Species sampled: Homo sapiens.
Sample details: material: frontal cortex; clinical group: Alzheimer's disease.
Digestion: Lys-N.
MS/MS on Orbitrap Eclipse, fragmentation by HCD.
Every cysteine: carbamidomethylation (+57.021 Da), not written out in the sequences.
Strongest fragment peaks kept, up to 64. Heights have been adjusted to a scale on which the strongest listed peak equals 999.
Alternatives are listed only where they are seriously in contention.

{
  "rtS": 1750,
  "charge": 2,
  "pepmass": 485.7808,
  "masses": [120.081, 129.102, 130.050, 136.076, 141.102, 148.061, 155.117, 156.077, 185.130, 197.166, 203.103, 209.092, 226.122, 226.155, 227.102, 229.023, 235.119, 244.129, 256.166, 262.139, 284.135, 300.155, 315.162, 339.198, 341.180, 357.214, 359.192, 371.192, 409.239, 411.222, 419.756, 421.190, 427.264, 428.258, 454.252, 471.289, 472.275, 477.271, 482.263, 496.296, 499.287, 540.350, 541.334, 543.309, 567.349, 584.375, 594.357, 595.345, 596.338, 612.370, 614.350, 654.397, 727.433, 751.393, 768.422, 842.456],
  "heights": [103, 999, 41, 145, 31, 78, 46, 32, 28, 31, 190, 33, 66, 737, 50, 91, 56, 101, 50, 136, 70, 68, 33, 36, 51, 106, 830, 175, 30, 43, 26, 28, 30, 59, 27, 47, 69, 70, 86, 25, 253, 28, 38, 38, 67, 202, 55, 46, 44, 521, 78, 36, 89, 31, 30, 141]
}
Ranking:
- KDLAAIPKD [99%]
PTMs: none; Precursor error: -2.5 ppm; Cleavages seen: 7 of 8; Neutral mass: 969.547 Da; Residues the ladder does not order: K8-D9
Fragment annotation:
mz,ion
262.139,y2
359.192,y3
472.275,y4
543.309,y5
614.350,y6
727.433,y7
842.456,y8
244.129,b2
357.214,b3
499.287,b5
612.370,b6
341.180,y3-H2O
596.338,y6-H2O
227.102,b2-NH3
339.198,b3-H2O
411.222,b4-NH3
482.263,b5-NH3
594.357,b6-H2O
595.345,b6-NH3
471.289,a5
584.375,a6
477.271,parent-NH3++
185.130,internal LA
226.155,internal PK
256.166,internal LAA
300.155,internal DLA
371.192,internal DLAA